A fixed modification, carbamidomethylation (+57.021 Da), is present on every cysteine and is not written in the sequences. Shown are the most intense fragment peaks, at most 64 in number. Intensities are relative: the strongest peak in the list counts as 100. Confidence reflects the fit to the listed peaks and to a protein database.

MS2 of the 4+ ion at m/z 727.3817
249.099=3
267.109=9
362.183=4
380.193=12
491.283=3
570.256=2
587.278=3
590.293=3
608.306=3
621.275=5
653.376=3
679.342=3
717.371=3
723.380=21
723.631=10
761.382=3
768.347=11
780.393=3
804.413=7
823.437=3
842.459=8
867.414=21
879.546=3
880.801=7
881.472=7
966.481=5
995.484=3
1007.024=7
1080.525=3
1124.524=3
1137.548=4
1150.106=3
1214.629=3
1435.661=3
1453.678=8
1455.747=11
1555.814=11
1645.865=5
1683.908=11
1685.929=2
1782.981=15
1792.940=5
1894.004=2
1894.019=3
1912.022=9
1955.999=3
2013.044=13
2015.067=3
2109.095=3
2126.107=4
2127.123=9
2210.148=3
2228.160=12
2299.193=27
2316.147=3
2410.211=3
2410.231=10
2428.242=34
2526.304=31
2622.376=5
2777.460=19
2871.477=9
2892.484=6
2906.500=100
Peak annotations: b2-H2O+ (249.099); b2+ (267.109); b3-H2O+ (362.183); b3+ (380.193); y5+ (491.283); b5-H2O+ (590.293); b5+ (608.306); b6+ (679.342); b13-NH3++ (717.371); b7+ (780.393); y15++ (842.459); y24+++ (880.801); b9+ (995.484); b10+ (1124.524); y21++ (1150.106); y22++ (1214.629); y14+ (1555.814); y15+ (1683.908); y16+ (1782.981); y17-H2O+ (1894.004); y17+ (1912.022); y19-H2O+ (2109.095); y19+ (2127.123); y20-H2O+ (2210.148); y20+ (2228.160); y21+ (2299.193); y22-H2O+ (2410.231); y22+ (2428.242); y24-H2O+ (2622.376); y25+ (2777.460); precursor+ (2906.500)
Call: EHLVEATNTEVKVYRVGDEFVVSSAK, secure
Calculated monoisotopic mass: 2905.4822 Da | Error: +5.3 ppm | Backbone bonds with an ion: 12 of 25 | Measured neutral mass: 2905.498 Da
Likely also present: ASSAGNVVFNNSMR, 2+, precursor 727.35. Ions: b7+ (587.278); y5+ (621.275); y6+ (768.347); y7+ (867.414); y8+ (966.481); y9+ (1080.525); y10+ (1137.548)

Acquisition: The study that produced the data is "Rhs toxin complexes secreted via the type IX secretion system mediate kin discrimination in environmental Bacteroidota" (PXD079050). Sample from Chryseobacterium nematophagum. Recorded for this sample: material: culture supernatant (secreted proteins); genotype: wild type; time: overnight culture; extract: TCA precipitation. The enzyme used for digestion was trypsin. Note that the instrument was timsTOF HT.